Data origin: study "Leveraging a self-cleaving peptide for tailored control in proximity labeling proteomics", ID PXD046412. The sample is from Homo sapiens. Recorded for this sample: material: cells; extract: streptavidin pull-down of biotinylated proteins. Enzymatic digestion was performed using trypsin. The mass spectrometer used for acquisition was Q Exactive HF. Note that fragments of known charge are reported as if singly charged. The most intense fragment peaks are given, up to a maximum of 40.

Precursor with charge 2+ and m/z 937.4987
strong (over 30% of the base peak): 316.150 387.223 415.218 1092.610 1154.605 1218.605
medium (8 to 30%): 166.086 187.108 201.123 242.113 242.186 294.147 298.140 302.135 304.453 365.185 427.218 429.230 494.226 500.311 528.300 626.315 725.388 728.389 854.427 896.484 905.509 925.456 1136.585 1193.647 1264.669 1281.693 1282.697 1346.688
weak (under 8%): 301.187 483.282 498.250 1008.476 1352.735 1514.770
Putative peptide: LSDVLKPLTDAQVEAM[Oxidation]K (99%)
Chemical formula: C81H140N20O28S; Calculated mass: 1872.9867 Da; Precursor mass error: -2.0 ppm; Share of listed intensity explained: 72%; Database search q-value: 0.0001; Protein match: Symplekin (SYMPK, Q92797); Taxon: Homo sapiens
Matched peaks: 201.123 b2, 294.147 y2, 298.140 b3-H2O, 301.187 y3-CH4SO, 302.135 internal SDV, 316.150 b3, 365.185 y3, 387.223 a4, 415.218 b4, 427.218 internal PLTD, 494.226 y4, 500.311 a5, 528.300 b5, 626.315 internal PLTDAQ, 728.389 y7-CH4SO, 1008.476 y9, 1154.605 y11-CH4SO, 1218.605 y11, 1264.669 b12-NH3, 1281.693 b12, 1282.697 y12-CH4SO, 1346.688 y12